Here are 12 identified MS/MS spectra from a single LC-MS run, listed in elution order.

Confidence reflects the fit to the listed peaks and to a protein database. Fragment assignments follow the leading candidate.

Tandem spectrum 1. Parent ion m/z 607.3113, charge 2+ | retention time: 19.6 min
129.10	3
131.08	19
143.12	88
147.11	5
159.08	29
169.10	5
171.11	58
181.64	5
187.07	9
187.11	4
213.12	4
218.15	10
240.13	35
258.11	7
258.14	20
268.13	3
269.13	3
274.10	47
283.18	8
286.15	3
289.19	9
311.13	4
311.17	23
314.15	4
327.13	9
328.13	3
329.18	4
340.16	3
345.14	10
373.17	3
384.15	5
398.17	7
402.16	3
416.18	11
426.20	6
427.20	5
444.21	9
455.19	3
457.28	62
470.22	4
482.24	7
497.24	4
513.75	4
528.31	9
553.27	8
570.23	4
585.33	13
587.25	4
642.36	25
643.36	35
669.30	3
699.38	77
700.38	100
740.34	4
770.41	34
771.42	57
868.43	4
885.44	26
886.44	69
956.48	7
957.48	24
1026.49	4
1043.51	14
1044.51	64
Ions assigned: 147.11 [y1 +K]; 218.15 [y2 +A]; 289.19 [y3 +A]; 457.28 [y5 +PA]; 528.31 [y6 +A]; 585.33 [y7 +G]; 642.36 [y8 +G]; 699.38 [y9 +G]; 770.41 [y10 +A]; 885.44 [y11 +D]; 956.48 [y12 +A]; 1043.51 [y13 +S]; 171.11 [b2 +AV]; 258.14 [b3 +S]; 329.18 [b4 +A]; 444.21 [b5 +D]; 129.10 [y1-H2O]; 1026.49 [y13-NH3]; 240.13 [b3-H2O]; 311.17 [b4-H2O]; 426.20 [b5-H2O]; 143.12 [a2]; 131.08 [internal SA-CO]; 159.08 [internal SA]; 169.10 [internal AP]; 187.07 [internal AD]; 187.11 [internal VS]; 258.11 [internal ADA]; 274.10 [internal SAD]; 345.14 [internal SADA]; 373.17 [internal VSAD]
Candidate sequences: {"AVSADAGGGAPAAAK": "almost certain, 99%"}
Mods: none
Stretches of unproven order: A1-V2, P11-A12

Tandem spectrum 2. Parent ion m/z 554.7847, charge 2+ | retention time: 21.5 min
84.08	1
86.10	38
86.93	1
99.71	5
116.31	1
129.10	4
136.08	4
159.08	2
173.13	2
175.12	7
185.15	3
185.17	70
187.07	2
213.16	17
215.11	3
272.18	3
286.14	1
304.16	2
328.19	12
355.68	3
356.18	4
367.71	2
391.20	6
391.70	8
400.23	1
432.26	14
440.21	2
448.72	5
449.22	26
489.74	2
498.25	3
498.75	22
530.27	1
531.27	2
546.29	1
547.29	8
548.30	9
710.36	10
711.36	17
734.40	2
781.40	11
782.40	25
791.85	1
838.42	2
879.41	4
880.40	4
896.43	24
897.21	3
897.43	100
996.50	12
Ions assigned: 175.12 [y1 +R]; 304.16 [y2 +E]; 432.26 [y3 +K]; 547.29 [y4 +D]; 710.36 [y5 +Y]; 355.68 [y5 2+]; 781.40 [y6 +A]; 391.20 [y6 2+]; 896.43 [y7 +D]; 448.72 [y7 2+]; 498.25 [y8 2+ +V]; 213.16 [b2 +LV]; 328.19 [b3 +D]; 440.21 [y7-NH3 2+]; 489.74 [y8-NH3 2+]; 185.17 [a2]; 546.29 [precursor-NH3 2+]; 159.08 [internal DA-CO]; 187.07 [internal DA]; 215.11 [internal VD]; 286.14 [internal VDA]; 84.08 [imm K-NH3]; 86.10 [imm L/I]; 136.08 [imm Y]
Candidate sequences: {"LVDAYDKER": "almost certain, 99%"}
Mods: none
Stretches of unproven order: none

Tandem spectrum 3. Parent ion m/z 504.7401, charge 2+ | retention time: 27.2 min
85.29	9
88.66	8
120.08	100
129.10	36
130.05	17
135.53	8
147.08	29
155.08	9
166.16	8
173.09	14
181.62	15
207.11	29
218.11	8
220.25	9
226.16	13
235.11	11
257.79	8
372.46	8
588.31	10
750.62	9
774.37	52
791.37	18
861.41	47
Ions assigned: 147.08 [y1 +Q]; 218.11 [y2 +A]; 588.31 [y5 +RVD]; 774.37 [y7 +AD]; 861.41 [y8 +S]; 235.11 [b2 +FS]; 791.37 [b7]; 130.05 [y1-NH3]; 207.11 [a2]; 120.08 [imm F]
Candidate sequences: {"FSADRVDAQ": "almost certain, 99%"}
Mods: none
Protein match: Vesicle-associated protein 1-2 (PVA12, Q9SHC8)
Stretches of unproven order: A3-D4, R5-D7

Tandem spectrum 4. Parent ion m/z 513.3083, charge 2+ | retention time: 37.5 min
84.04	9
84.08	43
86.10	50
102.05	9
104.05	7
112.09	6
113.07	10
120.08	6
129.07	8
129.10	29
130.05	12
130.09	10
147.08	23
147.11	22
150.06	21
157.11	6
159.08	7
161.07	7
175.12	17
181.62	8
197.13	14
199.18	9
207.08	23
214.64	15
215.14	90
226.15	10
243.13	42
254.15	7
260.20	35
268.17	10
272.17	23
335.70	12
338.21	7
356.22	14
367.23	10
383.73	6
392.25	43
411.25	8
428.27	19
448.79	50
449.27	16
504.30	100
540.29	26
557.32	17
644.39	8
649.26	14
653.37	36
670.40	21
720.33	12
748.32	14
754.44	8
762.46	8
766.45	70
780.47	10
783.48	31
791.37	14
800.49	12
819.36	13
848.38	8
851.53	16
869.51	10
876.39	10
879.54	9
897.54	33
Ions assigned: 175.12 [y1 +R]; 272.17 [y2 +P]; 428.27 [y3 +R]; 557.32 [y4 +E]; 670.40 [y5 +L]; 335.70 [y5 2+]; 783.48 [y6 +L]; 392.25 [y6 2+]; 448.79 [y7 2+ +I]; 243.13 [b2 +EI]; 356.22 [b3 +L]; 754.44 [b6 +LER]; 157.11 [y1-H2O]; 411.25 [y3-NH3]; 540.29 [y4-NH3]; 653.37 [y5-NH3]; 766.45 [y6-NH3]; 383.73 [y6-NH3 2+]; 879.54 [y7-NH3]; 338.21 [b3-H2O]; 102.05 [a1]; 215.14 [a2]; 504.30 [precursor-H2O 2+]; 84.04 [imm E-H2O]; 86.10 [imm L/I]; 112.09 [imm R-NH3]
Candidate sequences: {"EILLERPR": "almost certain, 99%"}
Mods: none
Stretches of unproven order: none

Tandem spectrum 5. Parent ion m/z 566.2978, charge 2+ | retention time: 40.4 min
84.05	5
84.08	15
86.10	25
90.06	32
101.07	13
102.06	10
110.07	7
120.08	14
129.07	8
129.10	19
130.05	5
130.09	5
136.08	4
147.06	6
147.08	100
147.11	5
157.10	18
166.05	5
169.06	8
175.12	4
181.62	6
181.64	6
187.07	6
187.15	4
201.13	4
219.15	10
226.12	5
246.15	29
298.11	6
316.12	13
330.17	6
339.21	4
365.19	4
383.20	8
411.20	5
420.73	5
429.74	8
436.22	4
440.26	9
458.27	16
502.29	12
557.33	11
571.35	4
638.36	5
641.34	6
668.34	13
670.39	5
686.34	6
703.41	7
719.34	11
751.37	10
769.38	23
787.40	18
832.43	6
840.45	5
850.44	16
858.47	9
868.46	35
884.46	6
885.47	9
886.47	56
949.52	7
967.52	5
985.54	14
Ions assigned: 90.06 [y1 +A]; 147.08 [y2 +G]; 246.15 [y3 +V]; 703.41 [y7]; 187.07 [b2 +EG]; 316.12 [b3 +E]; 686.34 [b6 +IKE]; 787.40 [b7 +T]; 886.47 [b8 +V]; 985.54 [b9 +V]; 129.07 [y2-H2O]; 169.06 [b2-H2O]; 298.11 [b3-H2O]; 411.20 [b4-H2O]; 668.34 [b6-H2O]; 769.38 [b7-H2O]; 868.46 [b8-H2O]; 967.52 [b9-H2O]; 102.06 [a1]; 858.47 [a8]; 129.10 [internal VG-CO]; 157.10 [internal VG]; 201.13 [internal TV]; 458.27 [internal KETV]; 84.05 [imm E-H2O]; 84.08 [imm K-NH3]; 86.10 [imm L/I]
Candidate sequences: {"EGEIKETVVGA": "almost certain, 99%"}
Mods: none
Protein match: Thioredoxin H3 (TRX3, Q42403)
Stretches of unproven order: E1-G2, K5-E6

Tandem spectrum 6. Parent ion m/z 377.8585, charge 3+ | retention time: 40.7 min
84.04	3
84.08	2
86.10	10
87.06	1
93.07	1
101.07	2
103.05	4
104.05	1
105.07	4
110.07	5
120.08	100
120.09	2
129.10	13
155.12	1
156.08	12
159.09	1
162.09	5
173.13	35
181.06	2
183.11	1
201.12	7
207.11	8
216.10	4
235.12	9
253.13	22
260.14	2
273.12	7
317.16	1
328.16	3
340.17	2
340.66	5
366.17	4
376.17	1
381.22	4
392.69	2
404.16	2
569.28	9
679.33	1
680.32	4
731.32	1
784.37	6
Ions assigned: 156.08 [y1 +H]; 253.13 [y2 +P]; 381.22 [y3 +K]; 569.28 [y5 +GM]; 784.37 [y7 +SQ]; 392.69 [y7 2+]; 235.12 [y2-H2O]; 680.32 [y6-NH3]; 340.66 [y6-NH3 2+]; 207.11 [a2]; 173.13 [internal SL-CO]; 183.11 [internal SL-H2O]; 201.12 [internal SL]; 216.10 [internal SQ]; 260.14 [internal MK]; 273.12 [internal SQG]; 317.16 [internal GMK]; 404.16 [internal SQGM]; 84.04 [imm Q-NH3]; 84.08 [imm K-NH3]; 86.10 [imm L/I]; 101.07 [imm Q]; 104.05 [imm M]; 110.07 [imm H]; 120.08 [imm F]
Candidate sequences: {"FSLSQGMKPH": "almost certain, 99%"}
Mods: none
Stretches of unproven order: F1-L3, S4-Q5, G6-M7

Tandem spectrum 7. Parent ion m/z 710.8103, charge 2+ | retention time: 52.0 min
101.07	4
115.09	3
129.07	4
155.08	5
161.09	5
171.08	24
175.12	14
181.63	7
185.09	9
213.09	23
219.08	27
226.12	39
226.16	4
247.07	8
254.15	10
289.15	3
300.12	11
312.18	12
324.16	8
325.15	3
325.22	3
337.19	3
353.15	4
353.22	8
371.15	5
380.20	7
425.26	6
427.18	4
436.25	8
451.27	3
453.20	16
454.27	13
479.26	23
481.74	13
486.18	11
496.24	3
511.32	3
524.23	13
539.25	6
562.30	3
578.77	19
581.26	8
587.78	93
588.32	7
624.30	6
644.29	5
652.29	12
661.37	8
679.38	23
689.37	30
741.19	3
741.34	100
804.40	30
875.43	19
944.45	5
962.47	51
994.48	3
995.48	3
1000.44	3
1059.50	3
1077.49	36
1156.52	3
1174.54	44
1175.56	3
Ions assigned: 175.12 [y1 +R]; 312.18 [y2 +H]; 425.26 [y3 +L]; 689.37 [y5 +TY]; 804.40 [y6 +D]; 875.43 [y7 +A]; 962.47 [y8 +S]; 481.74 [y8 2+]; 1077.49 [y9 +D]; 539.25 [y9 2+]; 1174.54 [y10 +P]; 587.78 [y10 2+]; 247.07 [b2 +DM]; 944.45 [y8-H2O]; 578.77 [y10-H2O 2+]; 644.29 [y11-H2O 2+]; 219.08 [a2]; 185.09 [internal PD-CO]; 213.09 [internal PD]; 300.12 [internal PDS]; 371.15 [internal PDSA]; 486.18 [internal PDSAD]
Candidate sequences: {"DMPDSADTYLHR": "almost certain, 99%"}
Mods: none
Stretches of unproven order: D1-M2, T8-Y9

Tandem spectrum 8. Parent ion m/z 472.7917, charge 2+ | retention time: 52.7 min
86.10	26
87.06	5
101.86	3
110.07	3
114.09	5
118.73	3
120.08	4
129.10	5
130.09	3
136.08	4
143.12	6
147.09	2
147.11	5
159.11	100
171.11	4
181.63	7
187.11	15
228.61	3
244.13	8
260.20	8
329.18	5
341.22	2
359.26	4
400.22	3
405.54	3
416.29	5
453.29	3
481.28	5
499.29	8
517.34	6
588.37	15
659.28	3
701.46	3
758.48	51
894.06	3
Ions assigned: 147.11 [y1 +K]; 260.20 [y2 +I]; 359.26 [y3 +V]; 416.29 [y4 +G]; 517.34 [y5 +T]; 588.37 [y6 +A]; 701.46 [y7 +L]; 758.48 [y8 +G]; 187.11 [b2 +SV]; 244.13 [b3 +G]; 129.10 [y1-H2O]; 130.09 [y1-NH3]; 159.11 [a2]; 143.12 [internal GL-CO]; 171.11 [internal GL]; 329.18 [internal ATGV]; 341.22 [internal VGLA]; 86.10 [imm L/I]
Candidate sequences: {"SVGLATGVIK": "almost certain, 99%"}
Mods: none
Stretches of unproven order: S1-V2

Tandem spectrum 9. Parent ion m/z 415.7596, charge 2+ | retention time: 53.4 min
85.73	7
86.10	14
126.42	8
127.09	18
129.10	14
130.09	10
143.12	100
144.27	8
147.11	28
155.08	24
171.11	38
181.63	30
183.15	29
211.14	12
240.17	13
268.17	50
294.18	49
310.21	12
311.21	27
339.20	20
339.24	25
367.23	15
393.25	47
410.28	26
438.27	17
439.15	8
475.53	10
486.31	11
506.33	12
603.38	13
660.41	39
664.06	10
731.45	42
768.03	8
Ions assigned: 147.11 [y1 +K]; 294.18 [y2 +F]; 393.25 [y3 +V]; 506.33 [y4 +I]; 603.38 [y5 +P]; 660.41 [y6 +G]; 731.45 [y7 +A]; 171.11 [b2 +VA]; 438.27 [b5 +GPI]; 129.10 [y1-H2O]; 130.09 [y1-NH3]; 143.12 [a2]; 410.28 [a5]; 127.09 [internal GP-CO]; 155.08 [internal GP]; 183.15 [internal PI-CO]; 211.14 [internal PI]; 268.17 [internal GPI]; 310.21 [internal PIV]; 339.20 [internal AGPI]; 367.23 [internal GPIV]; 86.10 [imm L/I]
Candidate sequences: {"VAGPIVFK": "almost certain, 99%"}
Mods: none
Stretches of unproven order: none

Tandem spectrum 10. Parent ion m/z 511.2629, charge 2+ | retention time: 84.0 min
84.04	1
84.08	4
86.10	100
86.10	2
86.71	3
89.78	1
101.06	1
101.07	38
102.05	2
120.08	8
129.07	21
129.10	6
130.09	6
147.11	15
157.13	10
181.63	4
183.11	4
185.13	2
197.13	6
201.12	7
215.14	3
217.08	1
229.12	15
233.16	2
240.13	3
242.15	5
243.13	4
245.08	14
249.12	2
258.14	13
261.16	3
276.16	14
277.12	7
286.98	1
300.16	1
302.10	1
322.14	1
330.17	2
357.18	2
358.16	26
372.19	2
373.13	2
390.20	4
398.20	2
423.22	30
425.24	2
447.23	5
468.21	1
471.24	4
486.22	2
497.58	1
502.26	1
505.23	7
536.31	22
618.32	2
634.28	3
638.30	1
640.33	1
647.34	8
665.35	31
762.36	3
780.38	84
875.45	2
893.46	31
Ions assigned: 147.11 [y1 +K]; 276.16 [y2 +E]; 423.22 [y3 +F]; 536.31 [y4 +L]; 665.35 [y5 +E]; 780.38 [y6 +D]; 893.46 [y7 +L]; 447.23 [y7 2+]; 129.07 [b2 +GA]; 242.15 [b3 +L]; 357.18 [b4 +D]; 486.22 [b5 +E]; 129.10 [y1-H2O]; 130.09 [y1-NH3]; 258.14 [y2-H2O]; 647.34 [y5-H2O]; 762.36 [y6-H2O]; 875.45 [y7-H2O]; 468.21 [b5-H2O]; 101.07 [a2]; 502.26 [precursor-H2O 2+]; 157.13 [internal AL-CO]; 185.13 [internal AL]; 201.12 [internal LD-CO]; 215.14 [internal EL-CO]; 217.08 [internal DE-CO]; 229.12 [internal LD]; 233.16 [internal LF-CO]; 243.13 [internal EL]; 245.08 [internal DE]; 249.12 [internal FE-CO]; 261.16 [internal LF]; 277.12 [internal FE]; 300.16 [internal ALD]; 358.16 [internal LDE]; 372.19 [internal ELF-H2O]; 390.20 [internal ELF]; 471.24 [internal LDEL]; 505.23 [internal DELF]; 84.04 [imm E-H2O]; 84.08 [imm K-NH3]; 86.10 [imm L/I]; 102.05 [imm E]; 120.08 [imm F]
Candidate sequences: {"GALDELFEK": "almost certain, 99%"}
Mods: none
Stretches of unproven order: G1-A2

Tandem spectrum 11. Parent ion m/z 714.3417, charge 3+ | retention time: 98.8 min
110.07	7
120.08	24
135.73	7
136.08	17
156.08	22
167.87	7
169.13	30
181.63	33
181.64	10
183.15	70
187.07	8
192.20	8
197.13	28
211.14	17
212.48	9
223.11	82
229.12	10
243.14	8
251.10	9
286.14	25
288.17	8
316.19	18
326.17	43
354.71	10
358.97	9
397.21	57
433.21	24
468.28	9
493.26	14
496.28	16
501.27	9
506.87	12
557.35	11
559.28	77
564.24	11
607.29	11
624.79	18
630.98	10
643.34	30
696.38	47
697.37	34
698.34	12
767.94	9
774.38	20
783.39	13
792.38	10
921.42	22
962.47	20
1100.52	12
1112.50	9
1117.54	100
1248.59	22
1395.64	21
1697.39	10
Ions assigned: 156.08 [y1 +H]; 493.26 [y4 +HSI]; 607.29 [y5 +N]; 792.38 [y7 +NA]; 921.42 [y8 +E]; 1117.54 [y10 +PV]; 559.28 [y10 2+]; 1248.59 [y11 +M]; 624.79 [y11 2+]; 1395.64 [y12 +F]; 698.34 [y12 2+]; 783.39 [y14 2+ +AV]; 630.98 [y17 3+ +PID]; 251.10 [b2 +SY]; 1100.52 [y10-NH3]; 774.38 [y14-H2O 2+]; 223.11 [a2]; 169.13 [internal PV-CO]; 183.15 [internal PI-CO]; 187.07 [internal DA]; 197.13 [internal PV]; 211.14 [internal PI]; 229.12 [internal ID]; 286.14 [internal DAV]; 326.17 [internal PID]; 397.21 [internal PIDA]; 433.21 [internal DAVF]; 496.28 [internal PIDAV]; 643.34 [internal PIDAVF]; 110.07 [imm H]; 120.08 [imm F]; 136.08 [imm Y]
Candidate sequences: {"SYPIDAVFMPVENANHSIH": "almost certain, 99%"}
Mods: none
Protein match: DNA-directed RNA polymerase subunit alpha (rpoA, P56762)
Stretches of unproven order: S1-Y2, P3-D5, A6-V7, P10-V11, N13-A14, H16-I18

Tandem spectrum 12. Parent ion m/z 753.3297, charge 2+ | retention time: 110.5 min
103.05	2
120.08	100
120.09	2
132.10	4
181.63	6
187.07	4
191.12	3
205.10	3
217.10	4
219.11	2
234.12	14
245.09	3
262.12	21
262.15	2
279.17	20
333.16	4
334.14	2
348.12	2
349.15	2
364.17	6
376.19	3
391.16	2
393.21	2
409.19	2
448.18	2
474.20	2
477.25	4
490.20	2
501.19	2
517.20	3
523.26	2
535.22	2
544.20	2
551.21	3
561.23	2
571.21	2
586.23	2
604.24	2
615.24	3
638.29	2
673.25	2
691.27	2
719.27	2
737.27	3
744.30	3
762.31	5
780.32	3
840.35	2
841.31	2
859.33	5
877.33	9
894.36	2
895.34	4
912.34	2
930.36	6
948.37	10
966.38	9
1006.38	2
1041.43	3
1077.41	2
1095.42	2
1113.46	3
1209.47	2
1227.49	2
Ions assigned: 132.10 [y1 +L]; 279.17 [y2 +F]; 393.21 [y3 +N]; 187.07 [b2 +AD]; 334.14 [b3 +F]; 391.16 [b4 +G]; 448.18 [b5 +G]; 535.22 [b6 +S]; 737.27 [b8 +SD]; 895.34 [b10 +GT]; 966.38 [b11 +A]; 1113.46 [b12 +F]; 1227.49 [b13 +N]; 376.19 [y3-NH3]; 523.26 [y4-NH3]; 517.20 [b6-H2O]; 604.24 [b7-H2O]; 719.27 [b8-H2O]; 877.33 [b10-H2O]; 948.37 [b11-H2O]; 1209.47 [b13-H2O]; 191.12 [internal AF-CO]; 205.10 [internal FG]; 219.11 [internal AF]; 234.12 [internal FN-CO]; 262.12 [internal FN]; 333.16 [internal AFN]; 349.15 [internal FGGS]; 409.19 [internal FNF]; 120.08 [imm F]
Candidate sequences: {"ADFGGSSDGTAFNFL": "almost certain, 99%"}
Mods: none
Stretches of unproven order: A1-D2, S7-D8, G9-T10

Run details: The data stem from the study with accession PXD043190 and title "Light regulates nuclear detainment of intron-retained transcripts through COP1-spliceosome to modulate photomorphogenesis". Source organism: Arabidopsis thaliana. Conditions of this sample: genotype: DCS1 overexpression (YFP tag); treatment: immunoprecipitation bait DCS1 (YFP tag). The digestion used trypsin. Spectra were acquired by HCD fragmentation; the instrument was Orbitrap Fusion.